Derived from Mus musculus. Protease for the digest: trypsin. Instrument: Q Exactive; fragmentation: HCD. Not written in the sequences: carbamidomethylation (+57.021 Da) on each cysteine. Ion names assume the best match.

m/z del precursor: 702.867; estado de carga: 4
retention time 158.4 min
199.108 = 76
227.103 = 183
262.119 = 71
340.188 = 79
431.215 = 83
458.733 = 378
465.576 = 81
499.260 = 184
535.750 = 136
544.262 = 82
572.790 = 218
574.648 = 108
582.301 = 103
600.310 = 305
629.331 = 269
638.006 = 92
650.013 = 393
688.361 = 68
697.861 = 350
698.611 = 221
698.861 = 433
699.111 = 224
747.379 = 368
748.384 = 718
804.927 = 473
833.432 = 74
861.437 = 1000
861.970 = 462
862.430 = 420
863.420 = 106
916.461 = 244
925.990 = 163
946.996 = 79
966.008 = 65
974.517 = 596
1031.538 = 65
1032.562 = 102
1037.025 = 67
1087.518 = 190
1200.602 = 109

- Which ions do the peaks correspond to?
  m/z 916.461: y_8
m/z 458.733: y_8^2+
m/z 572.790: y_10^2+
m/z 629.331: y_11^2+
m/z 697.861: y_12^2+
m/z 465.576: y_12^3+
m/z 748.384: y_13^2+
m/z 804.927: y_14^2+
m/z 574.648: y_15^3+
m/z 925.990: y_16^2+
m/z 974.517: y_17^2+
m/z 650.013: y_17^3+
m/z 1031.538: y_18^2+
m/z 499.260: b_5
m/z 600.310: b_6
m/z 747.379: b_7
m/z 431.215: b_8^2+
m/z 1087.518: b_10
m/z 544.262: b_10^2+
m/z 1200.602: b_11
m/z 946.996: b_17^2+
m/z 966.008: y_17-NH3^2+
m/z 582.301: b_6-H2O
m/z 535.750: b_10-NH3^2+
m/z 698.861: b_13-H2O^2+
m/z 698.611: precursor-NH3^4+
m/z 199.108: internal-PE-CO
m/z 227.103: internal-PE
m/z 262.119: internal-FN
m/z 340.188: internal-PEL

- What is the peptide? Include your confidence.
  ERAAATFNPELITHILDGSPENTRR
Estimated confidence: very strong, 99%

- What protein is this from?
  Peroxisomal acyl-coenzyme A oxidase 1 (Acox1, Q9R0H0), residues 8 to 32; number of other genes with the same peptide: 1.